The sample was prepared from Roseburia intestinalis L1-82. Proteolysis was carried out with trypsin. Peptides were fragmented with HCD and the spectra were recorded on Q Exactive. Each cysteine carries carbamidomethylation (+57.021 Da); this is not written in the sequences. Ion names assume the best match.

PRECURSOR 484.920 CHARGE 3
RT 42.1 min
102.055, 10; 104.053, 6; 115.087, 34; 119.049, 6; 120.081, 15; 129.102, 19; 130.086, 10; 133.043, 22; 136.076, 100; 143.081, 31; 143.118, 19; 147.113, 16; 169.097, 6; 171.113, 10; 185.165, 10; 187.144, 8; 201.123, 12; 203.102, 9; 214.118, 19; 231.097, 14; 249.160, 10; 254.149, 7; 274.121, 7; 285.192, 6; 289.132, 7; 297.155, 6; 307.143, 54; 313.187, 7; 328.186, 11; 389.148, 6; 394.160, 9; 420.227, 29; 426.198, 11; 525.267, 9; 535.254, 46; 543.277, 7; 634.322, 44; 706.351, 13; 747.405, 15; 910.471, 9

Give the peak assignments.
147.113: y1, 307.143: y2, 420.227: y3, 535.254: y4, 634.322: y5, 747.405: y6, 910.471: y7, 143.081: b2, 214.118: b3, 313.187: b4, 543.277: b6, 129.102: y1-18, 130.086: y1-17, 289.132: y2-18, 525.267: b6-18, 115.087: a2, 285.192: a4, 143.118: int AV-28, 171.113: int AV, 201.123: int VT, 203.102: int TE-28, 231.097: int TE, 274.121: int LC, 328.186: int LVD, 389.148: int DLC, 394.160: int TEY, 102.055: imm. E, 133.043: imm. C(cam), 136.076: imm. Y

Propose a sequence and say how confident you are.
AAAVTEYLVDLCK, near certain, 99%

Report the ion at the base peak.
Peak m/z 136.076 -> imm. Y: the immonium ion of tyrosine.

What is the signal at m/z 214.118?
The ion b3 accounts for m/z 214.118: the first 3 residues (AAA), charge 1+.

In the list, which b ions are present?
b2, b3, b4 and b6.

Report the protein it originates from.
Maltose/maltodextrin-binding protein (malX, A0AAQ2UA10), residues 255 to 267 (not unique: other genes encoding it, 1).